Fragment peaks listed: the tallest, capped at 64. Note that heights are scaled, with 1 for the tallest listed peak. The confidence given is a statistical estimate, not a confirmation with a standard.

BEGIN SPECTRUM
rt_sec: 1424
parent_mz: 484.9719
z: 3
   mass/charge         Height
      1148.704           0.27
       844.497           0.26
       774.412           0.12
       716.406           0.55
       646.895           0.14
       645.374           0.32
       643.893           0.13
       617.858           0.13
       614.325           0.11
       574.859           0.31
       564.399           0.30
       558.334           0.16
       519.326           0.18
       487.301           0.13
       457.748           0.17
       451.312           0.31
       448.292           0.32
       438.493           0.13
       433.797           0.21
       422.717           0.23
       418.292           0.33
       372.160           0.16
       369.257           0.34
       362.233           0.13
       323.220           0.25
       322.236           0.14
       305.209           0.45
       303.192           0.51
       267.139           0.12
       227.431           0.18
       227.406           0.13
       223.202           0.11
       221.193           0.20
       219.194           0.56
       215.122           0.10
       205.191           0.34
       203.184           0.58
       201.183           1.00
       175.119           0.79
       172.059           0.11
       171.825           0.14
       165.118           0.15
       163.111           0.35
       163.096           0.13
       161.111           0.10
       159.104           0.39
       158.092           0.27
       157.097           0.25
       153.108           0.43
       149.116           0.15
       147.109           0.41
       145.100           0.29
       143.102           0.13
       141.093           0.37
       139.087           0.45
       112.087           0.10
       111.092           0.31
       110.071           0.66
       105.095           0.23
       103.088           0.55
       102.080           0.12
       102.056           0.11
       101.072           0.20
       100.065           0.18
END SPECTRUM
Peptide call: [iTRAQ8plex]-K[iTRAQ8plex]ASAAQLR, 0.99
Mods: an iTRAQ 8-plex tag on the N-terminus and an iTRAQ 8-plex tag on K1; Formula: C49[13C]14H113N19[15N]2O17; Error: -6.5 ppm; Matched intensity: 22%; Precursor neutral mass: 1451.894 Da; Residues the ladder does not order: Q6-L7
Annotated peaks: 175.119 is y1, 487.301 is y4, 558.334 is y5, 645.374 is y6, 716.406 is y7, 369.257 is b1++, 448.292 is b3++, 519.326 is b5++, 158.092 is y1-NH3, 1148.704 is b6-NH3, 574.859 is b6-NH3++, 101.072 is immonium Q, 112.087 is immonium R-NH3

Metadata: In terms of species, the sample is from Capra hircus. Experimental condition: strain: Anhui white goat; material: ovary; itraq mix: prepubertal and pubertal ovaries. Enzyme used for proteolysis: trypsin. Instrument = Q Exactive HF.